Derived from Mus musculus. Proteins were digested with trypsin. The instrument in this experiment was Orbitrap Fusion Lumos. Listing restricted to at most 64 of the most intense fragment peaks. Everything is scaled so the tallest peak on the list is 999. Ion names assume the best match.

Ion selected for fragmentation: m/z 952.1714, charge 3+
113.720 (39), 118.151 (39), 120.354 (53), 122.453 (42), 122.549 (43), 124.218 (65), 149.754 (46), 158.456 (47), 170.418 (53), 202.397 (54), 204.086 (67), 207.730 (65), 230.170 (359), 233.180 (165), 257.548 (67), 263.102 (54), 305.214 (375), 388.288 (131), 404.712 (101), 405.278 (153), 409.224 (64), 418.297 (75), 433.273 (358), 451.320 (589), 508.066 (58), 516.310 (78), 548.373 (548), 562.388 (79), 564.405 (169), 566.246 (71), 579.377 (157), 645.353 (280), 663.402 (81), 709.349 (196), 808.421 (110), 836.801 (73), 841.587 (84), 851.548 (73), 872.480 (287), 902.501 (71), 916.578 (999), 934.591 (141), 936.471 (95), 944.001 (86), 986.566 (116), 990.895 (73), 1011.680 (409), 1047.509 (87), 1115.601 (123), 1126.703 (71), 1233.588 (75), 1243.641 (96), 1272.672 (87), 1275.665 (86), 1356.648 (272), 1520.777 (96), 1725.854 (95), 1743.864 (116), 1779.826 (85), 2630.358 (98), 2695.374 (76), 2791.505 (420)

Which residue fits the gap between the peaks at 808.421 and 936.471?
The gap is 128.050, which matches glutamine (Q), residue mass 128.059.

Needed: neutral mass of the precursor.
Neutral mass = 3 × (m/z − 1.00728) = 2853.492 Da.

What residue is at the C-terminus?
The residue is lysine (K).

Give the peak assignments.
y(1) 451.320, y(2) 579.377, y(3) 1011.680, y(4) 1126.703, b(1) 433.273, b(3) 709.349, b(4) 808.421, b(5) 936.471, b(2)-CH4SO 516.310, b(3)-CH4SO 645.353, b(5)-CH4SO 872.480, b(8)-CH4SO 1243.641, b(12)-CH4SO 1779.826, a(1) 405.278, tag ion 305.214

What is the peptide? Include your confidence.
[+304.2071]-QM[+15.9949]EVQLEEEYEDK[+304.2071]QK[+304.2071]
Certainty: firm
Lower-ranked matches: none

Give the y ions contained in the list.
y1, y2, y3 and y4.